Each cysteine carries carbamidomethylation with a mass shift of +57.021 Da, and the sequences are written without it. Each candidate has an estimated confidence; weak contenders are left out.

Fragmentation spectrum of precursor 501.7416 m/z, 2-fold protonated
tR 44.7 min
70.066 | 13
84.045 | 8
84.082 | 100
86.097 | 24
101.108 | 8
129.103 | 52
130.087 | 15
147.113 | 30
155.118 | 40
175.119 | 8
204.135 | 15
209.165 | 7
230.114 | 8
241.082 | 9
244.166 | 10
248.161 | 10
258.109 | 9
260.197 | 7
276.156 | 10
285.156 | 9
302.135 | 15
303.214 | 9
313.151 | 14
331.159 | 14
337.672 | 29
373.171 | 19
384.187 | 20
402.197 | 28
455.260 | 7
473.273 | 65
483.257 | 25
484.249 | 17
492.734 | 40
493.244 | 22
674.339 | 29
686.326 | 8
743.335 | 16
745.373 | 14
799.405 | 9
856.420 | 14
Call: QEAPAEETK (prob. 0.99)
Theoretical neutral mass: 1001.4666 Da
Error: +2.1 ppm
Matched intensity: 46%
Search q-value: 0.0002
Source protein: Dihydrolipoyllysine-residue acetyltransferase component of pyruvate dehydrogenase complex, mitochondrial (LAT1, P12695)
Organism: Saccharomyces cerevisiae
Precursor neutral mass: 1001.469 Da
Fragment matches: immonium K-NH3 = 84.082, y1-H2O = 129.103, prec-H2O^2 = 492.734, y1 = 147.113, y6^2 = 337.672, y6 = 674.339, y1-NH3 = 130.087, y7 = 745.373, immonium P = 70.066, y2 = 248.161, b2-NH3 = 241.082, b2 = 258.109, immonium E-H2O = 84.045, a2 = 230.114, immonium K = 101.108

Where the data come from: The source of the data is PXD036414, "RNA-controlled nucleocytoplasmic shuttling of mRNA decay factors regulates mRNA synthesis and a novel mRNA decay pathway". Organism: Saccharomyces cerevisiae. Sample details: treatment: anti-FLAG pull-down (bait Xrn1-FLAG); extract: SDS-PAGE in-gel tryptic digest. The enzyme used for digestion was trypsin. Instrument: Q Exactive, HCD.